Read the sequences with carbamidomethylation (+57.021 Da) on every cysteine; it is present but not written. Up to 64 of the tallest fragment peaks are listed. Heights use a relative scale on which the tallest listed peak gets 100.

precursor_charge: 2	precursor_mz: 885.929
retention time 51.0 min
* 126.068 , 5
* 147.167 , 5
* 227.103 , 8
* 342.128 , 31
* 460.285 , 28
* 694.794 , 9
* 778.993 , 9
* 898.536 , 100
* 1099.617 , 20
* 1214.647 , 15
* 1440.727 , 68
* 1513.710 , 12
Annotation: 460.285 -> y_4, 898.536 -> y_8, 1099.617 -> y_10, 1214.647 -> y_11, 1440.727 -> y_13, 227.103 -> internal PE, 342.128 -> internal PED
Putative peptide: ENSPEDSNPELVATLR
Probability: 0.90
Runners-up: none found
Molecular formula: C73H119N21O30; Measured neutral mass: 1769.843 Da

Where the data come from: Source organism: Paramecium tetraurelia. Peptides were generated by digestion with trypsin. Note that the instrument was timsTOF Pro 2.